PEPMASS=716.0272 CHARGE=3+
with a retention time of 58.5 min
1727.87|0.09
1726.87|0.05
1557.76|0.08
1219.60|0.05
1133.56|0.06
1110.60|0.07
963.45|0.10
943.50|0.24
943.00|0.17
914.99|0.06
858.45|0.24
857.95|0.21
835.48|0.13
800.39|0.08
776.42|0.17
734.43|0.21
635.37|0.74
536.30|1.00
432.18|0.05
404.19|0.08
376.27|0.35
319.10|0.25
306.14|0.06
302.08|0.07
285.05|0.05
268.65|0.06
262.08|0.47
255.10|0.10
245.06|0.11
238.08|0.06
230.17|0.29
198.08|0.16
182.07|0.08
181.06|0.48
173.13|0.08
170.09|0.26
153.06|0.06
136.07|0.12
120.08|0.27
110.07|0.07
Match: NM(ox)GLYGERVGAFTVVC(cam)K(tmt) (confidence 0.99)
Modified residues: oxidation on M2, carbamidomethylation on C16 and a TMT 6/10/11-plex tag on K17
Formula: C91[13C]4H153N24[15N]O27S2
Precursor mass error: -14.7 ppm
Matched intensity: 76%
Bond coverage: 10 of 16
Order not fixed by the main ion series: N1-M2, G6-V9, G10-F12
Peaks accounted for: [(376.27, "y1"), (536.30, "y2"), (268.65, "y2^2"), (635.37, "y3"), (734.43, "y4"), (835.48, "y5"), (1110.60, "y8"), (776.42, "y12^2"), (857.95, "y13^2"), (943.00, "y15^2"), (262.08, "b2"), (319.10, "b3"), (432.18, "b4"), (198.08, "b2-64"), (245.06, "b2-17"), (255.10, "b3-64"), (302.08, "b3-17"), (404.19, "a4"), (120.08, "immonium F"), (136.07, "immonium Y"), (230.17, "tag ion"), (858.45, "y13^2 isotope"), (943.50, "y15^2 isotope")]

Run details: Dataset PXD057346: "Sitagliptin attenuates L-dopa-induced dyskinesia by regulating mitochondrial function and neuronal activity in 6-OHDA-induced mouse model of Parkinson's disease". Sample: Mus musculus. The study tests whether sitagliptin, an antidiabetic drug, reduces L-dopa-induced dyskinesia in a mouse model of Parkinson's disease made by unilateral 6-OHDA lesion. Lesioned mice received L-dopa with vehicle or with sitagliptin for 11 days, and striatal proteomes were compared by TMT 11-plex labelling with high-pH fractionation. Protease used: trypsin. How were the spectra acquired? On Orbitrap Exploris 240, using HCD.